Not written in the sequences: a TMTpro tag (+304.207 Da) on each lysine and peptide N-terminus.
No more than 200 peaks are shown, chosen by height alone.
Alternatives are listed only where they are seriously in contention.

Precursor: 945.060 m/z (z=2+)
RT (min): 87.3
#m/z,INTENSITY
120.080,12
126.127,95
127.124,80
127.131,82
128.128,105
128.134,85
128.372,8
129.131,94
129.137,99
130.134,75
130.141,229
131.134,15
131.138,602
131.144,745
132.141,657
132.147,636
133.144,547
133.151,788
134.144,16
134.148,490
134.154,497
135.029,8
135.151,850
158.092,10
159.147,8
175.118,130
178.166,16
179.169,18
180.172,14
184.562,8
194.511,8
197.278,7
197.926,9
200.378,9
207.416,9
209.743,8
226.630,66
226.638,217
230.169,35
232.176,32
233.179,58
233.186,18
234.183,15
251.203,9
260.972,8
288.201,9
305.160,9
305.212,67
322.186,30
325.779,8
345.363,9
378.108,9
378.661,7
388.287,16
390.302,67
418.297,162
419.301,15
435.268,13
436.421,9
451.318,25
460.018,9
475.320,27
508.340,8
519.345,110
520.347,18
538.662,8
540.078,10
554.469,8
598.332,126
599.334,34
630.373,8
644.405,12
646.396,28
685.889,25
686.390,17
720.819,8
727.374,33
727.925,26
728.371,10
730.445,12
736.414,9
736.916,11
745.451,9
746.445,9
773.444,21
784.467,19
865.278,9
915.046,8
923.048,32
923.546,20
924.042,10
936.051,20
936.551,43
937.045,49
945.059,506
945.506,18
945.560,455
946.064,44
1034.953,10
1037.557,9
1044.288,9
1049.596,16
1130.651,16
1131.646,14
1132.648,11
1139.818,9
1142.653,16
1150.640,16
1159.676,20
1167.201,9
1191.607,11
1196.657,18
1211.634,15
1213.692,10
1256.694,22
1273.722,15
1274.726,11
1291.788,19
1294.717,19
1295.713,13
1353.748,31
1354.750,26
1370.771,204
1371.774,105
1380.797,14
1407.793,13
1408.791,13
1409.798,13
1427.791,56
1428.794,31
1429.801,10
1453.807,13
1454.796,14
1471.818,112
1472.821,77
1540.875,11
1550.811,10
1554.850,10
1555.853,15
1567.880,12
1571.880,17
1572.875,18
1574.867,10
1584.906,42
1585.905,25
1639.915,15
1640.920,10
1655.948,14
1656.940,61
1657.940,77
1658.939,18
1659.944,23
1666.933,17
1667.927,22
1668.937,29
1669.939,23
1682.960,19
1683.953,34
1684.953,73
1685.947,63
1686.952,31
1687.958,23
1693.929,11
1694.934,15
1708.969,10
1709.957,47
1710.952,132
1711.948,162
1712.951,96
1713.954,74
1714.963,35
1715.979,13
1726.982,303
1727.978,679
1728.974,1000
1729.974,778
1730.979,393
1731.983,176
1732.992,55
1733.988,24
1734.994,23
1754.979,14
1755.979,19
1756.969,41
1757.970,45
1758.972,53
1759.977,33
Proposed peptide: LTPNKEYIFR (secure, 99%)
Chemical formula: C76[13C]14H143N17[15N]4O22; Monoisotopic mass: 1888.1068 Da; Matched intensity: 61%; Bonds covered: 9 of 9; Source protein: Titin (Ttn, A2ASS6); Protein positions: 15636-15645; Measured neutral mass: 1888.105 Da; Order not fixed by the main ion series: none
Fragment ions: immonium F at 120.080; tag reporter at 126.127; tag reporter at 127.124; tag reporter at 127.131; tag reporter at 128.128; tag reporter at 128.134; tag reporter at 129.131; tag reporter at 129.137; tag reporter at 130.134; tag reporter at 130.141; tag reporter at 131.134; tag reporter at 131.138; tag reporter at 131.144; tag reporter at 132.141; tag reporter at 132.147; tag reporter at 133.144; tag reporter at 133.151; tag reporter at 134.144; tag reporter at 134.148; tag reporter at 134.154; tag reporter at 135.151; y1-NH3 at 158.092; y1 at 175.118; y2-NH3 at 305.160; intact tag at 305.212; y2 at 322.186; a1 at 390.302; b1 at 418.297; b1 iso1 at 419.301; y3 at 435.268; b2 at 519.345; b2 iso1 at 520.347; y4 at 598.332; y4 iso1 at 599.334; int. PNK at 644.405; b6++ at 646.396; y8++ at 685.889; y8++ iso1 at 686.390; y5 at 727.374; b7++ at 727.925; y5 iso1 at 728.371; b4 at 730.445; y9++ at 736.414; y9++ iso1 at 736.916; int. TPNK at 745.451; int. PNKE at 773.444; b8++ at 784.467; parent-H2O++ at 936.051; parent-NH3++ at 936.551; parent-NH3++ iso1 at 937.045; parent++ at 945.059; parent++ iso1 at 945.560; parent++ iso2 at 946.064; int. PNKEYI at 1049.596; y6-NH3 at 1142.653; y6 at 1159.676; y7-NH3 at 1256.694; y7 at 1273.722; y7 iso1 at 1274.726; b6 at 1291.788; y8-NH3 at 1353.748; y8-NH3 iso1 at 1354.750; y8 at 1370.771; y8 iso1 at 1371.774; y9-H2O at 1453.807; y9-NH3 at 1454.796; y9 at 1471.818; y9 iso1 at 1472.821

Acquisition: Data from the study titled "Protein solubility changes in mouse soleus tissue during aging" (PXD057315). The sample under study is from Mus musculus. Sample conditions: run type: fraction series; material: soleus muscle; fraction: 30. The enzyme used for digestion was trypsin. Fragmentation by HCD; spectra measured on Orbitrap Exploris 480.